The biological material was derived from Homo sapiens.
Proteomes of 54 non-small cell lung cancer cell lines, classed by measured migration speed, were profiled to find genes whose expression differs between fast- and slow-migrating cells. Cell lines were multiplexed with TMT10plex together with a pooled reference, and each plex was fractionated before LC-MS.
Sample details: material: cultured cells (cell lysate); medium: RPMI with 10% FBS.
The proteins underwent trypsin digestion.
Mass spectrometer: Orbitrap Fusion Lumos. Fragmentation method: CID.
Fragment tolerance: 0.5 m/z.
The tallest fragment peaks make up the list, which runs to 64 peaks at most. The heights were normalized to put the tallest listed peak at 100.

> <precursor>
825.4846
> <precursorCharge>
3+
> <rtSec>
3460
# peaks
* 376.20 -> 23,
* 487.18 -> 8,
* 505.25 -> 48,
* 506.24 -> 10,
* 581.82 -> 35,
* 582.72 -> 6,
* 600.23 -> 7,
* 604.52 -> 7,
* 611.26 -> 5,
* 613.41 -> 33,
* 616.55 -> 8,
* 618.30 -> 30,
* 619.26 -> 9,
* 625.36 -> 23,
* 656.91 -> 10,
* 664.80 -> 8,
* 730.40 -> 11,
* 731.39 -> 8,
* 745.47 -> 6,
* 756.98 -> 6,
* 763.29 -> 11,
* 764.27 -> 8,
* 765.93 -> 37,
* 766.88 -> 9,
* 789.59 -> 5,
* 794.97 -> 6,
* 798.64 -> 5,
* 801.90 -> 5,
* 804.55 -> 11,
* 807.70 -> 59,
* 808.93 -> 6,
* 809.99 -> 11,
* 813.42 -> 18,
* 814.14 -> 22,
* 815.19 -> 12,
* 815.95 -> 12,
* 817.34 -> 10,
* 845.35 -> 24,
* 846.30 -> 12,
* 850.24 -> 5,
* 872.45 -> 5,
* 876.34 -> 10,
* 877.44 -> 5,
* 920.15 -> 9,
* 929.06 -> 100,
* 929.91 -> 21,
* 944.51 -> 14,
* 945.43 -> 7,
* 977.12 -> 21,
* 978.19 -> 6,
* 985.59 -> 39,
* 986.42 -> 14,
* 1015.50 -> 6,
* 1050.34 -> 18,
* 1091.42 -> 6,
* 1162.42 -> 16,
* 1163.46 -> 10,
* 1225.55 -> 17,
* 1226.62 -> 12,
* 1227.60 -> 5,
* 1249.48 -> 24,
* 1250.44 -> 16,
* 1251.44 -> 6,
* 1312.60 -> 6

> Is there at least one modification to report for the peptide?
Yes (a TMT 6/10/11-plex tag on the N-terminus and a TMT 6/10/11-plex tag on K19).

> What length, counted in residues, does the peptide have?
The peptide is 19 residues long.

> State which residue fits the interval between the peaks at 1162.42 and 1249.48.
That is a gap of 87.06, so it matches serine (S) (residue mass 87.03).

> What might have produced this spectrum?
(tmt)-DFASILTNASPLAVNLLEK(tmt) (prob. 0.99)

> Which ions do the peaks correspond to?
376.20 = y1 | 505.25 = y2 | 618.30 = y3 | 845.35 = y5 | 944.51 = y6 | 1015.50 = y7 | 1225.55 = y9 | 613.41 = y9(2+) | 1312.60 = y10 | 656.91 = y10(2+) | 763.29 = b5 | 876.34 = b6 | 1091.42 = b8 | 1162.42 = b9 | 581.82 = b9(2+) | 1249.48 = b10 | 625.36 = b10(2+) | 730.40 = b12(2+) | 765.93 = b13(2+) | 872.45 = b15(2+) | 929.06 = b16(2+) | 985.59 = b17(2+) | 1050.34 = b18(2+) | 487.18 = y2-H2O | 600.23 = y3-H2O | 664.80 = b11-H2O(2+) | 756.98 = b13-H2O(2+) | 920.15 = b16-H2O(2+) | 506.24 = y2+i | 619.26 = y3+i | 846.30 = y5+i | 877.44 = b6+i | 945.43 = y6+i | 1163.46 = b9+i | 1226.62 = y9+i | 1250.44 = b10+i

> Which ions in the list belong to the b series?
b5, b6, b8, b9, b10, b12, b13, b15, b16, b17 and b18.

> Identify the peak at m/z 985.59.
The ion b17(2+) gives the peak at m/z 985.59; it corresponds to the first 17 residues (DFASILTNASPLAVNLL), charge 2+.

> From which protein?
Mitogen-activated protein kinase 12 (MAPK12, P53778), residues 272 to 290.